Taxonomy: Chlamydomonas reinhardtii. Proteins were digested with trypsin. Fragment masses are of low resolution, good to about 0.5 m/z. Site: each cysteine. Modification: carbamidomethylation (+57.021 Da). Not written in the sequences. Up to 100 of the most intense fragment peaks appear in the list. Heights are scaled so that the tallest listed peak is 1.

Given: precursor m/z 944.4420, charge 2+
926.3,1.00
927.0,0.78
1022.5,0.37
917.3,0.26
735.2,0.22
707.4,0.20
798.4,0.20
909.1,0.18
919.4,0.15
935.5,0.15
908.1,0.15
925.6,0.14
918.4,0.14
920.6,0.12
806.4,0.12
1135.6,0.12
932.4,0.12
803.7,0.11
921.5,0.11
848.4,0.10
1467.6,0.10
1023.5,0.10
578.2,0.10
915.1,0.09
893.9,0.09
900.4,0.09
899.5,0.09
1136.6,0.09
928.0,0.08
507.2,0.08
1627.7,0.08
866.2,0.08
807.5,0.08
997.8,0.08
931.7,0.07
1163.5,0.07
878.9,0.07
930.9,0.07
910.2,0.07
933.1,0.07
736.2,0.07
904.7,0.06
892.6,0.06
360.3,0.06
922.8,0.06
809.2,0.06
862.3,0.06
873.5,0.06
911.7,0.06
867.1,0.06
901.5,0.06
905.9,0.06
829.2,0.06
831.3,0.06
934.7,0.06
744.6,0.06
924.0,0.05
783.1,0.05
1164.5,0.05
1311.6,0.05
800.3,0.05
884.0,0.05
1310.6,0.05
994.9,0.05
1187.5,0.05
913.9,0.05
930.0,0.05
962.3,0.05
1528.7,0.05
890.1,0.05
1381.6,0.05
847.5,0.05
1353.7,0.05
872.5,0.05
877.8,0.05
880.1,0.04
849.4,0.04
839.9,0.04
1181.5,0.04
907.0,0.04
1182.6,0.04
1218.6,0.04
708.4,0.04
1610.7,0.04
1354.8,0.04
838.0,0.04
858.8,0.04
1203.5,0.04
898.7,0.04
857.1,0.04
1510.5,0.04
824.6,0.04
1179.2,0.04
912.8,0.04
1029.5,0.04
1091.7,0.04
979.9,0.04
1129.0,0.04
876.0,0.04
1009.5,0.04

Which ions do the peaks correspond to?
360.3 y4
578.2 y6
707.4 y7
708.4 y7 13C
735.2 b5-H2O
798.4 y14 2+
806.4 y8
807.5 y8 13C
848.4 b6-H2O
1022.5 y10
1023.5 y10 13C
1135.6 y11
1136.6 y11 13C
1163.5 b9-H2O
1181.5 b9
1310.6 b10
1311.6 b10 13C
1353.7 y12
1354.8 y12 13C
1381.6 b11
1467.6 y13
1528.7 b12
1610.7 b13-NH3
1627.7 b13

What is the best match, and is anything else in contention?
EYQNW[Dioxidation]LSEVEAFVGGK - very likely, 90%

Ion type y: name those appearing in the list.
y4, y6, y7, y8, y10, y11, y12, y13 and y14.

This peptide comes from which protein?
Mitochondrial glycoprotein (CHLRE_10g447100v5, A0A2K3DAY3), residues 238 to 253.